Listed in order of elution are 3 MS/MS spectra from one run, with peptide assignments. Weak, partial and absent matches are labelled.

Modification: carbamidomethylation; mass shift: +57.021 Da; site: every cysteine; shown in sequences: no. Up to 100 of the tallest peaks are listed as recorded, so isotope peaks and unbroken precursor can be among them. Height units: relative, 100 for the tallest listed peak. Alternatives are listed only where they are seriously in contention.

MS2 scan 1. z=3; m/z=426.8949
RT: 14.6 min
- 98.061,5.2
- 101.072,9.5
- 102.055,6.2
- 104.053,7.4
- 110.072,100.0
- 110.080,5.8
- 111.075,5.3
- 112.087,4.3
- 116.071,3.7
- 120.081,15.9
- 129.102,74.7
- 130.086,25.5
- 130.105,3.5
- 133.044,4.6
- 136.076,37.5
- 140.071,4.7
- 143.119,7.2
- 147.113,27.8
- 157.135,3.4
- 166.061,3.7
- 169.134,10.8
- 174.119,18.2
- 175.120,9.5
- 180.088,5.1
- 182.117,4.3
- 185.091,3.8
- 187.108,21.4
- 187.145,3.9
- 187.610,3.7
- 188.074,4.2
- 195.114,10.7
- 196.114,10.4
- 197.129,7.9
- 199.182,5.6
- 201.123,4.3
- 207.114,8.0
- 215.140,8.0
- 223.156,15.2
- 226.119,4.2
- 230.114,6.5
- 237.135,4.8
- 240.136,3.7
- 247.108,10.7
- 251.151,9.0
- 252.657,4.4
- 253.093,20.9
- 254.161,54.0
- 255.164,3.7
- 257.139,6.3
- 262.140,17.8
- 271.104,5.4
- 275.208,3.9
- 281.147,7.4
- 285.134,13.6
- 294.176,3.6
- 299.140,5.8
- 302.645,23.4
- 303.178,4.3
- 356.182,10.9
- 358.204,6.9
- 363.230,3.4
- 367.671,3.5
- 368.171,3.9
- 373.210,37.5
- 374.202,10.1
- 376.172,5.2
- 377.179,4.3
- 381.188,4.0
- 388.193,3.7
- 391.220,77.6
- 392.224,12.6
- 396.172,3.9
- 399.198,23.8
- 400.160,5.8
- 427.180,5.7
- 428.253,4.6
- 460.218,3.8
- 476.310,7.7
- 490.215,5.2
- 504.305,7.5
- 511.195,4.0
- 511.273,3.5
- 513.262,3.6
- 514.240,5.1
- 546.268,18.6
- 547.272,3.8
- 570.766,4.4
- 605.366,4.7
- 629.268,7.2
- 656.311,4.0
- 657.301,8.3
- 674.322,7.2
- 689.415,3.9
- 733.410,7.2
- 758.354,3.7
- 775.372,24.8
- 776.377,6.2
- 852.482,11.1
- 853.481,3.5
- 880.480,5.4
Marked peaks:
* 101.072 = imm Q
* 110.072 = imm H
* 111.075 = imm H iso1
* 112.087 = imm R-17
* 120.081 = imm F
* 129.102 = y1-18
* 130.086 = y1-17
* 130.105 = y1-18 iso1
* 147.113 = y1
* 187.108 = b3-18(2+)
* 187.145 = int IT-28
* 187.610 = b3-18(2+) iso1
* 196.114 = b3(2+)
* 197.129 = int IT-18
* 215.140 = int IT
* 223.156 = int HI-28
* 230.114 = int TQ
* 237.135 = b2-17
* 251.151 = int HI
* 252.657 = b4(2+)
* 253.093 = int HD
* 254.161 = b2
* 255.164 = b2 iso1
* 257.139 = int FH-28
* 262.140 = y2
* 285.134 = int FH
* 294.176 = b5-18(2+)
* 303.178 = b5(2+)
* 358.204 = b6-18(2+)
* 363.230 = a3
* 373.210 = b3-18
* 377.179 = int TQF
* 381.188 = y3-18
* 388.193 = y6(2+)
* 391.220 = b3
* 392.224 = b3 iso1
* 399.198 = y3
* 400.160 = int FHD
* 476.310 = a4
* 504.305 = b4
* 513.262 = y8(2+)
* 514.240 = int TQFH
* 546.268 = y4
* 547.272 = y4 iso1
* 656.311 = y5-18
* 657.301 = y5-17
* 674.322 = y5
* 733.410 = b6
* 758.354 = y6-17
* 775.372 = y6
* 776.377 = y6 iso1
* 852.482 = a7
* 853.481 = a7 iso1
* 880.480 = b7
Suggested sequence: RPHITQFHDK
Confidence: 99%
Protein match: 60S ribosomal protein L18a (A0A068Y5B4)
Observed mass: 1277.663 Da

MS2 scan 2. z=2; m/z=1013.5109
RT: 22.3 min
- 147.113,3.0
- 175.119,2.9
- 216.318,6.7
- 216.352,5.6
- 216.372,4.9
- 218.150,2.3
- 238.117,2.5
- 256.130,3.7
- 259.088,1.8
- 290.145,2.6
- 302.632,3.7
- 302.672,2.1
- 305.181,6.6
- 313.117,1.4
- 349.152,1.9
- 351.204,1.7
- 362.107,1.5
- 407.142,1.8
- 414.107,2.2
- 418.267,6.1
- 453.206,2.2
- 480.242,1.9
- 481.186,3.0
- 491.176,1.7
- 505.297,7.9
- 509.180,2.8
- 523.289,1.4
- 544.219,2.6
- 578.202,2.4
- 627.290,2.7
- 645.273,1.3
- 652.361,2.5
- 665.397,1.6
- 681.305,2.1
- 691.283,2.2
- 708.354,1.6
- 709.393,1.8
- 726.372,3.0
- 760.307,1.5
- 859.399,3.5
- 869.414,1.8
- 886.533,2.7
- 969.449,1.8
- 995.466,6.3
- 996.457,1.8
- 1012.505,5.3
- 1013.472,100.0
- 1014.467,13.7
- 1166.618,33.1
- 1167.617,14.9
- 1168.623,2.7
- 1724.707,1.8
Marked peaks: nothing assigned
Suggested sequence: none found
Observed mass: 2025.007 Da

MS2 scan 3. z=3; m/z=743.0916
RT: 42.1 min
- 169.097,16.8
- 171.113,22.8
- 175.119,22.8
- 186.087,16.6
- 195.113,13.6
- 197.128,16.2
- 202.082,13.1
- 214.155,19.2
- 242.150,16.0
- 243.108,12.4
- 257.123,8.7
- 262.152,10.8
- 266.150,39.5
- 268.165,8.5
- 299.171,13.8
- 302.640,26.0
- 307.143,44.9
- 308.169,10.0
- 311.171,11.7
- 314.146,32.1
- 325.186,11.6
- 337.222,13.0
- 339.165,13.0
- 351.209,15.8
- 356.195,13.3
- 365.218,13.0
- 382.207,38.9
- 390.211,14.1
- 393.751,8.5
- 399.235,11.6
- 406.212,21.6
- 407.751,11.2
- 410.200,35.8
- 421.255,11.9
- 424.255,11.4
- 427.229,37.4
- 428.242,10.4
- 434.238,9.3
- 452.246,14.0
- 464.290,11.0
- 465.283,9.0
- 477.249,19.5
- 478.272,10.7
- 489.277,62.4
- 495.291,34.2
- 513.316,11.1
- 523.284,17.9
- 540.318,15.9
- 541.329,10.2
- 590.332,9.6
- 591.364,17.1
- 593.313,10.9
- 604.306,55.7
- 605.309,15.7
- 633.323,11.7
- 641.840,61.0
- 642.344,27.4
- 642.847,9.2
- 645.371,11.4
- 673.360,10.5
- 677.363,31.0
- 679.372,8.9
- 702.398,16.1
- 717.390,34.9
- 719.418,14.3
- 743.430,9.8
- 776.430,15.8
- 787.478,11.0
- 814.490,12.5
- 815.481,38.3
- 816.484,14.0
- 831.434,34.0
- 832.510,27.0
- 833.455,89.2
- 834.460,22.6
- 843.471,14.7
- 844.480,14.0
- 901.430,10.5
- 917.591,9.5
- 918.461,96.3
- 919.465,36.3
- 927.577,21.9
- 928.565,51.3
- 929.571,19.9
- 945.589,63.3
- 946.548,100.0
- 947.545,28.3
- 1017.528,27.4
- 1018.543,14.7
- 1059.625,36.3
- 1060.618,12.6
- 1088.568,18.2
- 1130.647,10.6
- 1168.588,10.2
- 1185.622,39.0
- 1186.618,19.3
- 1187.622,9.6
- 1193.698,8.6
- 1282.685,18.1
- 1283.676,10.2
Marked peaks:
* 169.097 = int PA
* 175.119 = y1
* 195.113 = int PP
* 202.082 = int SN
* 214.155 = a2
* 242.150 = b2
* 262.152 = y2
* 266.150 = int PPA
* 268.165 = int PAV
* 308.169 = int GIH
* 337.222 = b3-18
* 351.209 = b7-18(2+)
* 365.218 = int PPAV
* 390.211 = y3
* 407.751 = b8-18(2+)
* 421.255 = int LGIH
* 464.290 = b9-18(2+)
* 489.277 = y4
* 513.316 = b10-17(2+)
* 593.313 = y11(2+)
* 604.306 = y5
* 605.309 = y5 iso1
* 633.323 = y12-17(2+)
* 641.840 = y12(2+)
* 642.344 = y12(2+) iso1
* 642.847 = y12(2+) iso2
* 645.371 = b6-17
* 702.398 = b7-17
* 717.390 = y6
* 719.418 = b7
* 814.490 = b8-18
* 815.481 = b8-17
* 816.484 = b8-17 iso1
* 831.434 = y7
* 832.510 = b8
* 901.430 = y8-17
* 917.591 = a9
* 918.461 = y8
* 919.465 = y8 iso1
* 927.577 = b9-18
* 928.565 = b9-17
* 929.571 = b9-17 iso1
* 945.589 = b9
* 1017.528 = y9
* 1088.568 = y10
* 1168.588 = y11-17
* 1185.622 = y11
* 1186.618 = y11 iso1
* 1187.622 = y11 iso2
* 1193.698 = b12-17
* 1282.685 = y12
Suggested sequence: QLLGIHGLLPPAVSNLDVQSR
Confidence: 99%
Protein match: Malic enzyme (A0A068Y2R7)
Observed mass: 2226.253 Da
Another precursor seems to contribute: LGANAILGVSLAVCK (2+), giving b2 171.113, y2 307.143, b4 356.195, y3 406.212, b5 427.229, y4 477.249, b6 540.318, y5 590.332, y6 677.363, y7 776.430, y8 833.455, y10 1059.625

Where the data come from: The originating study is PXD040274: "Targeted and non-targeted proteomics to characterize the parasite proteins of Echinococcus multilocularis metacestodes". Sample organism: Echinococcus multilocularis. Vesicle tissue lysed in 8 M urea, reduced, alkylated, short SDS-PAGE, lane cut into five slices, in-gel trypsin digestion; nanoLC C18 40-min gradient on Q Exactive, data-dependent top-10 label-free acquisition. The digest was prepared with trypsin. Dissociation method: HCD.